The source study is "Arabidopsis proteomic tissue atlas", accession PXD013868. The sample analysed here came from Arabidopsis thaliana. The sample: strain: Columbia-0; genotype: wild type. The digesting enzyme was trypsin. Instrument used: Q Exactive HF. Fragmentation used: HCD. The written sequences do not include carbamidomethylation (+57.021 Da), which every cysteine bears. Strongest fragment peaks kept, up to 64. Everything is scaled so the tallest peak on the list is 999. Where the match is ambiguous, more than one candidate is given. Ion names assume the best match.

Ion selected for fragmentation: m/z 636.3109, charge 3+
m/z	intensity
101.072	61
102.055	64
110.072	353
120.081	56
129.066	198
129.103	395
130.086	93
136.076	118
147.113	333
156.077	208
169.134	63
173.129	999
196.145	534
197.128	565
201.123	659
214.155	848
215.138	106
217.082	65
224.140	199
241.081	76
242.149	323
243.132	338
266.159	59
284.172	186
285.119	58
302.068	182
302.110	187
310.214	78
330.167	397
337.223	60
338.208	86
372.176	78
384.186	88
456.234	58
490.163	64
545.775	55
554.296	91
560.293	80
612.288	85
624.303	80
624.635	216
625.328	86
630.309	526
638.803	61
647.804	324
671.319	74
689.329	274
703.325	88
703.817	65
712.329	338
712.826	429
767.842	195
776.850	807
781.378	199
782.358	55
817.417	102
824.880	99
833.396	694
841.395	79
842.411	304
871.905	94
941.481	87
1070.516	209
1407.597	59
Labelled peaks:
214.155,a2
776.850,y12^2+
833.396,y13^2+
630.309,p-H2O^3+
712.826,y11^2+ iso1
129.103,y1-H2O
110.072,immonium H
243.132,int IE
712.329,y11^2+
147.113,y1
647.804,y10^2+
242.149,b2
689.329,y5
781.378,b7-H2O
224.140,b2-H2O
767.842,y12-H2O^2+
284.172,y2
136.076,immonium Y
215.138,int IE-CO
817.417,y6
824.880,y13-NH3^2+
871.905,b14-H2O^2+
130.086,y1-NH3
703.325,y11-H2O^2+
338.208,b3-NH3
612.288,y9^2+
560.293,y4
372.176,int IEE
671.319,y5-H2O
703.817,y11-NH3^2+
102.055,immonium E
638.803,y10-H2O^2+
101.072,a1
337.223,b3-H2O
120.081,immonium F
782.358,b7-NH3
545.775,y8-H2O^2+
Top hit: QIIEEADQYKEEFHK
Assignment confidence: 99%
Other possibilities: n/a
Elemental formula: C85H127N21O29
Theoretical neutral mass: 1905.9109 Da
Error: +0.0 ppm
Bond coverage: 10 of 14
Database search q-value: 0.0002
Stretches of unproven order: Q1-I2, D7-Y9, E12-F13
Likely co-fragmented peptide: SIEVSEAVAVEH, charge 2, m/z 635.32; its peaks: y1 156.077, b2 201.123, y2 285.119, b3 330.167, y3 384.186, y5 554.296, y6 625.328